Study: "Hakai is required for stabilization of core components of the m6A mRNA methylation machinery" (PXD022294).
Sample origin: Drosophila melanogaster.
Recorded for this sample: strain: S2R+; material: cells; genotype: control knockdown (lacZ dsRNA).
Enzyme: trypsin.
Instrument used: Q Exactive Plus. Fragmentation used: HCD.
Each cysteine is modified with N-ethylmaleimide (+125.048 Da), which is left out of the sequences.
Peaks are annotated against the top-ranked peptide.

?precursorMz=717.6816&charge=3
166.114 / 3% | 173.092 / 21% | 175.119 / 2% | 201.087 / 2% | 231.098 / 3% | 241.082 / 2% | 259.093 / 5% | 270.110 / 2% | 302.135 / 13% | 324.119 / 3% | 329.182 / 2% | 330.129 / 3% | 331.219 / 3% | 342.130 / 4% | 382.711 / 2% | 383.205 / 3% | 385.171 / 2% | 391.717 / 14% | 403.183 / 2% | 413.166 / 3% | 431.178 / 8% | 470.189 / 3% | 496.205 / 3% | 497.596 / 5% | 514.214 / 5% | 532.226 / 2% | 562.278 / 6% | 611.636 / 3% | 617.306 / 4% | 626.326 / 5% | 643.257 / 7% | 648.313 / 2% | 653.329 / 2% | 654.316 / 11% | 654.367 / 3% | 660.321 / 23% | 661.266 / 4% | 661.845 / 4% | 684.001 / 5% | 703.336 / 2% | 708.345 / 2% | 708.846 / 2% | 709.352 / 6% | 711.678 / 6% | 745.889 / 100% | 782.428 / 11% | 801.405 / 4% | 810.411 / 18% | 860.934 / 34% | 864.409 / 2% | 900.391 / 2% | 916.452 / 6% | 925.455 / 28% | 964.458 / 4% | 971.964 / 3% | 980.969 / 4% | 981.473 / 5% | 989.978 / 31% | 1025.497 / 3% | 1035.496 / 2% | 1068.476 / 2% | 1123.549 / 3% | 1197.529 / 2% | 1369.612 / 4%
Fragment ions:
mz,ion
166.11,y2++
173.09,b2+
175.12,y1+
201.09,internal-AE
231.10,internal-ET
241.08,internal-EE-H2O
259.09,internal-EE
302.14,b3+
324.12,internal-PED-H2O
330.13,internal-AEE
331.22,y2+
342.13,internal-PED
382.71,y6-H2O++
383.21,y6-NH3++
391.72,y6++
403.18,a4+
413.17,b4-H2O+
431.18,b4+
470.19,internal-PEDQ
514.21,b5-H2O+
532.23,b5+
562.28,y9++
617.31,y16+++
626.33,y10++
643.26,b6-H2O+
653.33,y11-NH3++
654.37,y5+
660.32,y17+++
661.27,b6+
661.85,y11++
684.00,y18+++
711.68,prec-H2O+++
745.89,y13++
782.43,y6+
801.41,y14-H2O++
810.41,y14++
860.93,y15++
900.39,b9+
916.45,y16-H2O++
925.46,y16++
980.97,y17-H2O++
981.47,y17-NH3++
989.98,y17++
1025.50,y18++
1123.55,y9+
1369.61,b13+
ID: TAEETEPAAKPEDQPPERR (0.99)
Modifications: none; Formula: C89H143N27O35; Backbone bonds with an ion: 13 of 18; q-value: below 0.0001; Neutral mass: 2150.023 Da